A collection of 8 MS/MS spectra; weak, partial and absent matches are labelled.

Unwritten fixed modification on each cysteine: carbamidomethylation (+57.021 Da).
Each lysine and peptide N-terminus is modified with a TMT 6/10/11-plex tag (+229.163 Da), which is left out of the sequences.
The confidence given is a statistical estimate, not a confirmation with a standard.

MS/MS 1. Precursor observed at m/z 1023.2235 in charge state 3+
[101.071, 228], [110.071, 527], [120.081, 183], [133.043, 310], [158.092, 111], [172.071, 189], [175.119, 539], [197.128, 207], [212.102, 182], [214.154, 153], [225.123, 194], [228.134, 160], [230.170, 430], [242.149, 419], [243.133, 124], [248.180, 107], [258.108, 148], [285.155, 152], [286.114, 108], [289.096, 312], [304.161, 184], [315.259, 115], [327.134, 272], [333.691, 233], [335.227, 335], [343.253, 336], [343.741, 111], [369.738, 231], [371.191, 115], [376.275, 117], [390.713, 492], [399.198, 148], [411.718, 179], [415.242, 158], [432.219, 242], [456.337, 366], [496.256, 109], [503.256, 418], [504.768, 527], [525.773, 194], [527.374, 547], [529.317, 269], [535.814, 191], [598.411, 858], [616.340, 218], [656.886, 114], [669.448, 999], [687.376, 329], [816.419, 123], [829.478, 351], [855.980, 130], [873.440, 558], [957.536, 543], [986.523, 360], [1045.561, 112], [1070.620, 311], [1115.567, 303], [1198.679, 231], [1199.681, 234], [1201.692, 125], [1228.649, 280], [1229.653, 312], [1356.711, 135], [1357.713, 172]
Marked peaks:
175.119 y1 +R
304.161 y2 +E
432.219 y3 +Q
503.256 y4 +A
616.340 y5 +L
687.376 y6 +A
816.419 y7 +E
873.440 y8 +G
986.523 y9 +L
1115.567 y10 +E
1228.649 y11 +L
1356.711 y12 +Q
343.253 b1 +L
456.337 b2 +L
527.374 b3 +A
598.411 b4 +A
669.448 b5 +A
829.478 b6 +C
957.536 b7 +Q
1070.620 b8 +L
1198.679 b9 +Q
158.092 y1-NH3
315.259 a1
172.071 int(NG)
214.154 int(QL-CO)
225.123 int(LE-H2O)
228.134 int(LN)
242.149 int(QL)
243.133 int(LE)
258.108 int(QE)
285.155 int(LNG)
286.114 int(NGN)
289.096 int(CQ)
371.191 int(QLE)
399.198 int(LNGN)
101.071 Imm-Q
133.043 Imm-C(cam)
230.170 intact tag
1199.681 b9 M+1
1229.653 y11 M+1
1357.713 y12 M+1
Ranked matches:
  LLAAACQLQLNGNLQLELGEALAQER selected as M+2 (70%)
  LLAAACQLQLN[Deamidated]GNLQLELGEALAQER selected as M+1 (25%)

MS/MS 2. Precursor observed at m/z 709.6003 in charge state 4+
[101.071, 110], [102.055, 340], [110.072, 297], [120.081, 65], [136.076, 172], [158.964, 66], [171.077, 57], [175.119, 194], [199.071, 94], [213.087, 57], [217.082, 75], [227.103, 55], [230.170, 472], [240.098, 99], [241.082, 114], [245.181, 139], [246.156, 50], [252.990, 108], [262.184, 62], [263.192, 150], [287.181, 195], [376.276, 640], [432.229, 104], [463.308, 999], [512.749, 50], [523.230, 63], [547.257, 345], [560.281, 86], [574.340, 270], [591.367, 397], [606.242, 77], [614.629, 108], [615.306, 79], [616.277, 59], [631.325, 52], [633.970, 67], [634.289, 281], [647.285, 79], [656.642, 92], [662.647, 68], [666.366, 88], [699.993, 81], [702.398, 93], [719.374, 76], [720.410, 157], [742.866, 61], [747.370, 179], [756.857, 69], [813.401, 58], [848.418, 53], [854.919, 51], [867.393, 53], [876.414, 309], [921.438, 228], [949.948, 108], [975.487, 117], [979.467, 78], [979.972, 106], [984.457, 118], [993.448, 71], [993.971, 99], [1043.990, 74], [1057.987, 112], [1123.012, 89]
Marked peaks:
376.276 y1 +K
463.308 y2 +S
591.367 y3 +Q
720.410 y4 +E
432.229 b2 +SD
547.257 b3 +D
634.289 b4 +S
747.370 b5 +I
876.414 b6 +E
975.487 b7 +V
756.857 b11++
813.401 b12++ +L
921.438 b14++ +TN[Deamidated]
614.629 b14+++
949.948 b15++ +G
662.647 b16+++ +S
1057.987 b17++ +E
574.340 y3-NH3
287.181 y3-H2O++
702.398 y4-H2O
616.277 b4-H2O
854.919 b13-H2O++
984.457 b16-H2O++
719.374 a5
848.418 a6
199.071 int(TN[Deamidated]-H2O)
217.082 int(TN[Deamidated])
101.071 Imm-Q
102.055 Imm-E
110.072 Imm-H
230.170 intact tag
Ranked matches:
  SDDSIEVHDRELTN[Deamidated]GSEEQSK selected as M+1 (90%)

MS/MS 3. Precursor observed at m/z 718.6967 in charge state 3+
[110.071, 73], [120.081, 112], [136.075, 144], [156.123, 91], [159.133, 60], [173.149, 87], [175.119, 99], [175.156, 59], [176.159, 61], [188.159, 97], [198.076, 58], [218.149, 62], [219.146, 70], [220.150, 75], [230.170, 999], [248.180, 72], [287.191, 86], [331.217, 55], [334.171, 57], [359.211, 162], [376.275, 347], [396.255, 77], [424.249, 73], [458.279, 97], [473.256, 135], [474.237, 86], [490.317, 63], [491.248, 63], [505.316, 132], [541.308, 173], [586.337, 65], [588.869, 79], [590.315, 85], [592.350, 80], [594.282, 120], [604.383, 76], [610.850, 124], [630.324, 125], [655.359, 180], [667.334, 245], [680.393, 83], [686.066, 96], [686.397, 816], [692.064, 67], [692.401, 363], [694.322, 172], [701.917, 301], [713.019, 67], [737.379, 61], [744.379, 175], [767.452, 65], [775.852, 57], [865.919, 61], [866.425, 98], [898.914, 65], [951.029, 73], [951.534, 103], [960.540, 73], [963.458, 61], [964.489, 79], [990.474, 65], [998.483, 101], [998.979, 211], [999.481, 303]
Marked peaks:
376.275 y1 +K
505.316 y2 +E
604.383 y3 +V
767.452 y4 +Y
744.379 y11++
865.919 y13++ +QD
287.191 b1 +G
424.249 b2 +H
667.334 b4 +QD
334.171 b4++
594.282 b9++
694.322 b11++ +AE
775.852 b12++ +Y
396.255 a2
713.019 prec-NH3+++
110.071 Imm-H
136.075 Imm-Y
230.170 intact tag
866.425 y13++ M+1
Ranked matches:
  GHQDVEAAQAEYVEK plus a sodium ion in place of a proton (+21.982 Da), site not determined (90%)

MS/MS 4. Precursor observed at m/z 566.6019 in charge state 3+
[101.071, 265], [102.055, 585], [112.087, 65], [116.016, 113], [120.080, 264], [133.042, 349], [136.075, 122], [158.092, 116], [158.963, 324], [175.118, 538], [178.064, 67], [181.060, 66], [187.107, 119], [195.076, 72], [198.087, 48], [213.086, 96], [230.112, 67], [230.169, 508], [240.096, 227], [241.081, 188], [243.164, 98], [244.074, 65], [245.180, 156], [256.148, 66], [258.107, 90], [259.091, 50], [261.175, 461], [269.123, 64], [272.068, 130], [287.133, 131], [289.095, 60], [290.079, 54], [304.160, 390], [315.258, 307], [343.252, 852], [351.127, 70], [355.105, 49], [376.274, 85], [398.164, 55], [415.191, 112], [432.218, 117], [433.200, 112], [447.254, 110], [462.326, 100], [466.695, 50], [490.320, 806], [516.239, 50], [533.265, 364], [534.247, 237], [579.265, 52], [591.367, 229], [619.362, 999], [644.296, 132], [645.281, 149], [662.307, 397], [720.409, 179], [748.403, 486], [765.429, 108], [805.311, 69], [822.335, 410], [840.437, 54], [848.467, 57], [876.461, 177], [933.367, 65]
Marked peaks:
175.118 y1 +R
304.160 y2 +E
432.218 y3 +Q
533.265 y4 +T
662.307 y5 +Q[Deamidated]
822.335 y6 +C
343.252 b1 +I
490.320 b2 +F
619.362 b3 +E
748.403 b4 +E
876.461 b5 +Q
158.092 y1-NH3
287.133 y2-NH3
415.191 y3-NH3
516.239 y4-NH3
644.296 y5-H2O
645.281 y5-NH3
805.311 y6-NH3
933.367 y7-NH3
466.695 y7-H2O++
315.258 a1
462.326 a2
591.367 a3
720.409 a4
848.467 a5
230.112 int(TQ)
240.096 int(EQ-H2O)
241.081 int(EE-H2O)
258.107 int(EQ)
259.091 int(EE)
289.095 int(QC)
290.079 int(CQ[Deamidated])
101.071 Imm-Q
102.055 Imm-E
112.087 Imm-R-NH3
120.080 Imm-F
133.042 Imm-C(cam)
230.169 intact tag
Ranked matches:
  IFEEQCQ[Deamidated]TQER (55%)
  IFEEQCQTQ[Deamidated]ER (40%)

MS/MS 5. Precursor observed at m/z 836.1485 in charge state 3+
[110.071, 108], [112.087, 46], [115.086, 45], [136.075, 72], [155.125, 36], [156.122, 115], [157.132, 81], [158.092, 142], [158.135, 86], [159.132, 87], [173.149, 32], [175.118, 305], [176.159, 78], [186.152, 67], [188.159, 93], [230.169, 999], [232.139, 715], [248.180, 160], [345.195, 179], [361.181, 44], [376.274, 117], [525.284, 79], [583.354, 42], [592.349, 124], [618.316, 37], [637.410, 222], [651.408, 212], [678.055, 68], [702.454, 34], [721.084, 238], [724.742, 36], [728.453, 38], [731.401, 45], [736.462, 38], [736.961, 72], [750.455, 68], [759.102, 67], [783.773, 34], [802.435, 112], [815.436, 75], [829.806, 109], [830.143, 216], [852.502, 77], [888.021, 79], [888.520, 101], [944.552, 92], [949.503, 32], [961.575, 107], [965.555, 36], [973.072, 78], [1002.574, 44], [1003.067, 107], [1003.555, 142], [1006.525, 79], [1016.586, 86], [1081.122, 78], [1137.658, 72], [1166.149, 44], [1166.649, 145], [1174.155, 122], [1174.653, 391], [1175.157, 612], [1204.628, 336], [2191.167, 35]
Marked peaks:
175.118 y1 +R
232.139 y2 +G
361.181 y3 +E
618.316 y6 +GSI
731.401 y7 +L
802.435 y8 +A
949.503 y9 +F
1006.525 y10 +G
1204.628 y12 +PT
1081.122 y16++
721.084 y16+++
345.195 b1 +D
702.454 b2 +K
944.552 b4 +QN
651.408 b5++ +K
750.455 b7++ +PT
852.502 b9++ +GF
888.021 b10++ +A
973.072 b12++ +LG
1016.586 b13++ +S
1137.658 b15++ +IE
158.092 y1-NH3
829.806 prec-H2O+++
830.143 prec-NH3+++
112.087 Imm-R-NH3
230.169 intact tag
888.520 b10++ M+1
Ranked matches:
  DKQNKPTGFALGSIEGR selected as M+1 (99%)

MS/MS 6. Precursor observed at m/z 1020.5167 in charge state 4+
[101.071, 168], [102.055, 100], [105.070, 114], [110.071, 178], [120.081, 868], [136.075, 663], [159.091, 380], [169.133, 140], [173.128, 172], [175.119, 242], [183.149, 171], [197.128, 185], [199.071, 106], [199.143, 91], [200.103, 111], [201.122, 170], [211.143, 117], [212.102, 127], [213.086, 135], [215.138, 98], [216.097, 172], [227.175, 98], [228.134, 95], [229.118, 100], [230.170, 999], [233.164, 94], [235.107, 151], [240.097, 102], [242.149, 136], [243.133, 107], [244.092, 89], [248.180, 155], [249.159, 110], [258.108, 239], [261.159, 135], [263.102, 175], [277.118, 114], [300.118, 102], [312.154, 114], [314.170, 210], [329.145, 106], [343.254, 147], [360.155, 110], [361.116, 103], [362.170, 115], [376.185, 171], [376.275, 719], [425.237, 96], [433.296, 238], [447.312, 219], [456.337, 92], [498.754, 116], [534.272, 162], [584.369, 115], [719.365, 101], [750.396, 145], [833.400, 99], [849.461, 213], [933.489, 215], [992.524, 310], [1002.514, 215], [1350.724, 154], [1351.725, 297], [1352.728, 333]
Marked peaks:
376.275 y1 +K
447.312 y2 +A
584.369 y3 +H
750.396 b5
849.461 b6 +V
329.145 int(QEA)
361.116 int(EAC)
101.071 Imm-Q
102.055 Imm-E
110.071 Imm-H
120.081 Imm-F
136.075 Imm-Y
230.170 intact tag
Ranked matches:
  FQSSAVM[Oxidation]ALQEACESYLVGLFEDTNLCAIHAK selected as M+2 (55%)
  none of these (45%)

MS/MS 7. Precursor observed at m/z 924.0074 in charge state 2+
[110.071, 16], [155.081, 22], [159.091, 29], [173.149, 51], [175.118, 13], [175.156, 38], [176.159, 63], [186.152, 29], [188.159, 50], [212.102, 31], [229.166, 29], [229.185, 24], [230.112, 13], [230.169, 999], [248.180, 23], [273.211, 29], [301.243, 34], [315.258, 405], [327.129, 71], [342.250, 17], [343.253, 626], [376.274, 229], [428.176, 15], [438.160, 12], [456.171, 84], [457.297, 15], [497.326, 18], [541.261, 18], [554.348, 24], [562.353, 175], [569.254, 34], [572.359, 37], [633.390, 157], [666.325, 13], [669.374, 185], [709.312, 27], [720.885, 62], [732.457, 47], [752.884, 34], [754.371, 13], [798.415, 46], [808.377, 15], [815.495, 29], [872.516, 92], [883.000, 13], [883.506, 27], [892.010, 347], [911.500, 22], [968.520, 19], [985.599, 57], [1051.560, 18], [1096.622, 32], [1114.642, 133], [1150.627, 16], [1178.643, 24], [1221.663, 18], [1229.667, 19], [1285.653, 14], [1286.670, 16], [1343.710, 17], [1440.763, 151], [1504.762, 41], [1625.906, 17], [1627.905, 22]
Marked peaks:
376.274 y1 +K
562.353 y2 +W
633.390 y3 +A
732.457 y4 +V
1178.643 y8
1504.762 y12
752.884 y12++
343.253 b1 +L
497.326 b3 +PG
554.348 b4 +G
669.374 b5 +N[Deamidated]
798.415 b6 +E
911.500 b7 +I
968.520 b8 +G
1285.653 b11 +M[Oxidation]VA
815.495 y5-CH4SO
872.516 y6-CH4SO
985.599 y7-CH4SO
1114.642 y8-CH4SO
1229.667 y9-CH4SO
1343.710 y11-CH4SO
1440.763 y12-CH4SO
720.885 y12-CH4SO++
1051.560 b9-CH4SO
1150.627 b10-CH4SO
1221.663 b11-CH4SO
315.258 a1
883.506 a7
892.010 prec-CH4SO++
155.081 int(PG)
212.102 int(PGG)
327.129 int(PGGN[Deamidated])
456.171 int(PGGN[Deamidated]E)
569.254 int(PGGN[Deamidated]EI)
159.091 Imm-W
230.169 intact tag
Ranked matches:
  LPGGN[Deamidated]EIGM[Oxidation]VAWK (99%)

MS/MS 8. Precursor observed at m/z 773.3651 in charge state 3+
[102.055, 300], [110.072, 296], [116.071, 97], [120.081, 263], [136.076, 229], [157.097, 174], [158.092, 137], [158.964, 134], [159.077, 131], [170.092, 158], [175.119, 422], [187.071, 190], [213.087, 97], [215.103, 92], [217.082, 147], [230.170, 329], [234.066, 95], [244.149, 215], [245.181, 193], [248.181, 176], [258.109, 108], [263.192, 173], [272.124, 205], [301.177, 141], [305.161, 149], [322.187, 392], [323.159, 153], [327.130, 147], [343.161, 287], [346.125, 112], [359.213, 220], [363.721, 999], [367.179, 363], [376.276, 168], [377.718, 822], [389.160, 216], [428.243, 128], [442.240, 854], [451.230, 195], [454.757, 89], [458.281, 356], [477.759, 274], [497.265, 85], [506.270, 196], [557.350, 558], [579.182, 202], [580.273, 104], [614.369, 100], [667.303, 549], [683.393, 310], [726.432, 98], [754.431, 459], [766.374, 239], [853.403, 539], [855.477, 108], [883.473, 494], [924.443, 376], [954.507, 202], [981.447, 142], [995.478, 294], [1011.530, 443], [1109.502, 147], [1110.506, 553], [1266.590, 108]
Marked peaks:
175.119 y1 +R
322.187 y2 +F
451.230 y3 +E
580.273 y4 +E
667.303 y5 +S
766.374 y6 +V
853.403 y7 +S
924.443 y8 +A
995.478 y9 +A
1110.506 y10 +D
1266.590 y12 +GV
359.213 b1 +E
458.281 b2 +V
557.350 b3 +V
614.369 b4 +G
981.447 b7 +S[Phospho]AE
1109.502 b9 +AG
158.092 y1-NH3
305.161 y2-NH3
683.393 b5-H3PO4
754.431 b6-H3PO4
883.473 b7-H3PO4
954.507 b8-H3PO4
1011.530 b9-H3PO4
157.097 int(VG)
159.077 int(AS)
187.071 int(DA)
215.103 int(VD)
217.082 int(SE)
258.109 int(EAG)
272.124 int(AEA)
343.161 int(AGVD)
346.125 int(SEE)
102.055 Imm-E
120.081 Imm-F
230.170 intact tag
Ranked matches:
  EVVGS[Phospho]AEAGVDAASVSEEFR (99%)

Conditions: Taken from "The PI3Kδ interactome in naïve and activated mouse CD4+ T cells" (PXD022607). Source species: Mus musculus. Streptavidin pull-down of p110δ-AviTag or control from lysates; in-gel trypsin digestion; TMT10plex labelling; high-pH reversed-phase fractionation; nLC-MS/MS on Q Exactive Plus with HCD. Sample conditions: material: CD4+ T cell blasts; extract: streptavidin affinity purification; mixed: p110δ-AviTag vs control pull-down, unstimulated vs TCR-stimulated. enzyme=trypsin. Data were collected with HCD fragmentation on Q Exactive Plus.